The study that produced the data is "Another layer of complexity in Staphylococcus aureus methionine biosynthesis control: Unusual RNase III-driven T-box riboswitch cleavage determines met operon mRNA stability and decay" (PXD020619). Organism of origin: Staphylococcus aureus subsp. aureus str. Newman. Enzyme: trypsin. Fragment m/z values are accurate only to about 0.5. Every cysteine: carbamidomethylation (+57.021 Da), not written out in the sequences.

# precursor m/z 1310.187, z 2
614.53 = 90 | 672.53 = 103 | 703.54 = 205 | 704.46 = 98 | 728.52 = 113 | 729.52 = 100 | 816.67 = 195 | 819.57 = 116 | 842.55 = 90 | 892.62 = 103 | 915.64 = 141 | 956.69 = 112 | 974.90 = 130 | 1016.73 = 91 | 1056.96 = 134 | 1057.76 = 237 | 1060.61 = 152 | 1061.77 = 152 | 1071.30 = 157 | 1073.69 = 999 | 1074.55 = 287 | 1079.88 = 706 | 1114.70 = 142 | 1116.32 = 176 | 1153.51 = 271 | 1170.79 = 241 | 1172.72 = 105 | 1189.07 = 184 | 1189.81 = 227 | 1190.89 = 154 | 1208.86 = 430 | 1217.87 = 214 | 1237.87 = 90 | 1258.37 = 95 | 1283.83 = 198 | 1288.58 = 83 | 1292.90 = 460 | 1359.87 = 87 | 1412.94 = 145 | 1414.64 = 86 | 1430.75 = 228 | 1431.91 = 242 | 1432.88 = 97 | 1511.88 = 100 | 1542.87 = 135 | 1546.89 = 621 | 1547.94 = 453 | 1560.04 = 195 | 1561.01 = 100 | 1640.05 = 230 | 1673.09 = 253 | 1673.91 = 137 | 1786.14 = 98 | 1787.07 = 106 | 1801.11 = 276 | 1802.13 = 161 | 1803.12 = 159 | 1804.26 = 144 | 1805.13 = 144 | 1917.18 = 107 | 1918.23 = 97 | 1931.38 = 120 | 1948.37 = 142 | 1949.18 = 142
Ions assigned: [(703.54, "y6"), (816.67, "y7 +I"), (915.64, "y8 +V"), (1016.73, "y9 +T"), (1073.69, "y10 +G"), (1560.04, "y14"), (1673.09, "y15 +L"), (1801.11, "y16 +K"), (974.90, "y17^2 +F"), (1079.88, "y19^2 +PI"), (1153.51, "y20^2 +F"), (672.53, "b6"), (819.57, "b7 +F"), (1060.61, "b9 +KL"), (1189.81, "b10 +E"), (1431.91, "b12 +NQ"), (1546.89, "b13 +D"), (1917.18, "b17"), (1170.79, "y11-18"), (1412.94, "y13-18"), (1172.72, "b10-17"), (1786.14, "b16-18"), (704.46, "y6+i"), (1074.55, "y10+i"), (1190.89, "b10+i"), (1432.88, "b12+i"), (1547.94, "b13+i"), (1561.01, "y14+i"), (1673.91, "y15+i"), (1802.13, "y16+i"), (1918.23, "b17+i")]
Match: GEQFPIFKLENQDGTVITNDILK (99%)
PTMs: none | Molecular formula: C118H187N29O38 | Monoisotopic mass: 2618.3592 Da | Source protein: thioredoxin-dependent peroxiredoxin (NWMN_1755, A0A0H3K9A6) | Position in protein: 5-27 | Species: Staphylococcus aureus